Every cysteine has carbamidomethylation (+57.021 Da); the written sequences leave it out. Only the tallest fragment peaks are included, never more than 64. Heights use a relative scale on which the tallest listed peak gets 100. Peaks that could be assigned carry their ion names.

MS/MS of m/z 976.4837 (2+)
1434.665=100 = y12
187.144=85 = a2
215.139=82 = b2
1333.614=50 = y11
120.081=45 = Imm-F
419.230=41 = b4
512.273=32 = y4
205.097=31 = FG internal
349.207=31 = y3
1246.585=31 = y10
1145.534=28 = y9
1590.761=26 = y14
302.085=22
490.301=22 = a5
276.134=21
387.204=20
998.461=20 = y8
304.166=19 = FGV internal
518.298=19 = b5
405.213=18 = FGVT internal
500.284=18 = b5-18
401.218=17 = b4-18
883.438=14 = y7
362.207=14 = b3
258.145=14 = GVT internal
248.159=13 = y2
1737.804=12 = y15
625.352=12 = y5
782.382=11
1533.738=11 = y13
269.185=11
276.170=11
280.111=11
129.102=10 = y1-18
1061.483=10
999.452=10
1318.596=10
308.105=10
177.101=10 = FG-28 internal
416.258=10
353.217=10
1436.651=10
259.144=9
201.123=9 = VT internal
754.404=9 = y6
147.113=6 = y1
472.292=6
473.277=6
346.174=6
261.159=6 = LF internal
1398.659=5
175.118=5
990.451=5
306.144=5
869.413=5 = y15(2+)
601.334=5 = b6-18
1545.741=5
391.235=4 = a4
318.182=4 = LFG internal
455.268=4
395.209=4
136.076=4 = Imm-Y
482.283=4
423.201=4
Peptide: TLFGVTSTFDEELYTTK
Confidence: confident, 99%
Modified residues: none
Formula: C89H134N18O31
Mass error: +3.4 ppm
Explained intensity: 78%
Bonds covered: 15 of 16
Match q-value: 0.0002
Precursor neutral mass: 1950.953 Da

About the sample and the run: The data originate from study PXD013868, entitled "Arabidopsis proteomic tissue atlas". Species: Arabidopsis thaliana. Sample details: strain: Columbia-0; genotype: wild type. Digestion of the proteins employed trypsin. The instrument in this experiment was Q Exactive HF; ions were fragmented by HCD.